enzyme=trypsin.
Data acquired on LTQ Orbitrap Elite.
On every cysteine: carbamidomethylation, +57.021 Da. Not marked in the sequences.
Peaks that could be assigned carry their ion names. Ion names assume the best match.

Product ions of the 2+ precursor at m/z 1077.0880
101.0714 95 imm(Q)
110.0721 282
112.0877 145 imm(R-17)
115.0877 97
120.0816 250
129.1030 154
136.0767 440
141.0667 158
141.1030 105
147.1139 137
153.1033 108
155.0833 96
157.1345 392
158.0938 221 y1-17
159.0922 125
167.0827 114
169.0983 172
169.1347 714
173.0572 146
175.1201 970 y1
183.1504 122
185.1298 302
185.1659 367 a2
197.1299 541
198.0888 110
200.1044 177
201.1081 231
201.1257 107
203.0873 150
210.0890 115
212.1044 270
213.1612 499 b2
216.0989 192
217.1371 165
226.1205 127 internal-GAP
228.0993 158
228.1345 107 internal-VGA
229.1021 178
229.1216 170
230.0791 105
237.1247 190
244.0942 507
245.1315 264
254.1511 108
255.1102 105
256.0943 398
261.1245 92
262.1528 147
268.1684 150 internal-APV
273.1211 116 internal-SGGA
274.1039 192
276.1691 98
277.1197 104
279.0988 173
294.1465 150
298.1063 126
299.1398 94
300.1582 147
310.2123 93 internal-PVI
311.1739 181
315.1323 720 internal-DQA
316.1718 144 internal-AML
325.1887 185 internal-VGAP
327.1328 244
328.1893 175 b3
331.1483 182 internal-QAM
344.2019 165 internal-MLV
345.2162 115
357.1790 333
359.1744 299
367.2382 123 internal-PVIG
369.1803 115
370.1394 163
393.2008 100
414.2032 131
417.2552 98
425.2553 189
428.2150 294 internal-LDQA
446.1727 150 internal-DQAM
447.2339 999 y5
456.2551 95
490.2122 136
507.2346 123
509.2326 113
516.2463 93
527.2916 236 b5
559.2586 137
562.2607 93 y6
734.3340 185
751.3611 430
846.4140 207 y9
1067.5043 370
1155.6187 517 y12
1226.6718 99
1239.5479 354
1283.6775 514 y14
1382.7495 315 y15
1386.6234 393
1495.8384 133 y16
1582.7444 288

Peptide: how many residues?
22 residues long.

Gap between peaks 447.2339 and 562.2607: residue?
Peak-to-peak difference 115.0268; matches aspartate (D), residue mass 115.0269.

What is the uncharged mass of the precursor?
With 1.00728 as the proton mass, (m/z − 1.00728) × 2 = 2152.161 Da.

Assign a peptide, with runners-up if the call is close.
VLDQAMLVGAPVIGLNDSGGAR
Est. probability: 99%
Probable second peptide in the scan: ALDGTNPVFGDTTNPFNMSR/2 at m/z 1077.51, with b2 185.13, y2 262.15, b3 300.16, b4 357.18, y4 507.23, y6 751.36, y9 1067.50, y11 1239.55, y12 1386.62, y14 1582.74